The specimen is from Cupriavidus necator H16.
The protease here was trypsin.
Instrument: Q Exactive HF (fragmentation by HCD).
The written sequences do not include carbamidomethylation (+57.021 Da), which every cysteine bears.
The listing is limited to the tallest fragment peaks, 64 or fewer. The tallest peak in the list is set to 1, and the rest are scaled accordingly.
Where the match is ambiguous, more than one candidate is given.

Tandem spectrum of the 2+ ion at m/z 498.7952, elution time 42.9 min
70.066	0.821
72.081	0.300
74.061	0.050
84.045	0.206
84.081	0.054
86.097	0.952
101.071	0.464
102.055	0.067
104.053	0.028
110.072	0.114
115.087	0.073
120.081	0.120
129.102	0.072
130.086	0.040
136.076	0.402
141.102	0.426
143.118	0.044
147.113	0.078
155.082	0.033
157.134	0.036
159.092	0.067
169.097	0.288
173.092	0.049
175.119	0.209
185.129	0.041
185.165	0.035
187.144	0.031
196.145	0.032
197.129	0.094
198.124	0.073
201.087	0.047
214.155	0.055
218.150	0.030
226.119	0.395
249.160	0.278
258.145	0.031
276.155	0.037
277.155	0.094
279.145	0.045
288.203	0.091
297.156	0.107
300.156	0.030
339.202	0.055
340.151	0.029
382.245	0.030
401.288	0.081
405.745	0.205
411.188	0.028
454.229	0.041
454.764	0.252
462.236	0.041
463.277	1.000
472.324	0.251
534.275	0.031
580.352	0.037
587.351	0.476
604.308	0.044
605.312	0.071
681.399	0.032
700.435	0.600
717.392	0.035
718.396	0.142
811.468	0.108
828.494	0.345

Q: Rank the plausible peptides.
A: APQIDALLR - 0.99

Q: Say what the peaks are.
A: 70.07 P immonium | 84.05 Q-NH3 immonium | 86.10 L/I immonium | 101.07 Q immonium | 141.10 a2 | 157.13 AL-CO internal | 169.10 b2 | 175.12 y1 | 185.13 AL internal | 198.12 PQ-CO internal | 226.12 PQ internal | 279.15 b3-H2O | 288.20 y2 | 297.16 b3 | 300.16 IDA internal | 339.20 PQI internal | 401.29 y3 | 405.75 y7-H2O++ | 454.23 PQID internal | 454.76 y8-NH3++ | 463.28 y8++ | 472.32 y4 | 587.35 y5 | 700.44 y6 | 811.47 y7-NH3 | 828.49 y7

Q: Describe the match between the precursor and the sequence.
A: Error -0.5 ppm vs. calculated m/z 498.7955.

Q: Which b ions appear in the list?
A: b2 and b3.

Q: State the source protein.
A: oligopeptidase A (dcp, Q0KBW6), residues 680 to 688.